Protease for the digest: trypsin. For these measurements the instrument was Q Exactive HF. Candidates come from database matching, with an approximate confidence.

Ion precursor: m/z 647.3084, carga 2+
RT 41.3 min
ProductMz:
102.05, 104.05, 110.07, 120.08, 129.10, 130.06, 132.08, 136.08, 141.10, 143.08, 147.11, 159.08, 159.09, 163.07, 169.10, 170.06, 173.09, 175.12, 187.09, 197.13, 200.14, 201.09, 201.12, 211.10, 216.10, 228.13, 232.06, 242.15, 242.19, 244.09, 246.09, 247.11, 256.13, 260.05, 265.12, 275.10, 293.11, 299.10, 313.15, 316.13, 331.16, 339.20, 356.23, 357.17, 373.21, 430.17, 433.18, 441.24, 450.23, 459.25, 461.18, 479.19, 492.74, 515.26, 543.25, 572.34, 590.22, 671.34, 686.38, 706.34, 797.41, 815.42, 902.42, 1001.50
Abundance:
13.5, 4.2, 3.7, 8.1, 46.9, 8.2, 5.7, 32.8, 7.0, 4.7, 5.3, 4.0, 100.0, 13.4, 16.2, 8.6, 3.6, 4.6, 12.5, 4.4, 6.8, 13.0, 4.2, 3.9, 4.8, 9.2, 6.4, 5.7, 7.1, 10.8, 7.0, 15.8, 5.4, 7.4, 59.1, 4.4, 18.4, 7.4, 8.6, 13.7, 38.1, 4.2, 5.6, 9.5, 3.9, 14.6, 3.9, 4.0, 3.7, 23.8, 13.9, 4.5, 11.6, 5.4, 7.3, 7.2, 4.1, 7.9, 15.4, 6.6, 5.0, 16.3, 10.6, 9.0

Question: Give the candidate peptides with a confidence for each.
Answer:
* EYWENLKPASG 0.99

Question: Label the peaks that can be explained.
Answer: 102.05 is a1, 136.08 is imm Y, 141.10 is PA-CO internal, 159.08 is AS internal, 159.09 is imm W, 163.07 is y2, 169.10 is PA internal, 200.14 is NL-CO internal, 216.10 is y3-H2O, 228.13 is NL internal, 242.19 is LK internal, 244.09 is EN internal, 256.13 is PAS internal, 265.12 is a2, 275.10 is b2-H2O, 293.11 is b2, 313.15 is y4-H2O, 316.13 is WE internal, 331.16 is y4, 356.23 is NLK internal, 357.17 is ENL internal, 430.17 is WEN internal, 441.24 is y5-H2O, 459.25 is y5, 461.18 is b3-H2O, 479.19 is b3, 492.74 is y9-NH3++, 543.25 is WENL internal, 572.34 is y6, 590.22 is b4-H2O, 686.38 is y7, 797.41 is y8-H2O, 815.42 is y8, 1001.50 is y9

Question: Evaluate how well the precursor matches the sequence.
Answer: Computed m/z 647.3091, giving -1.1 ppm error.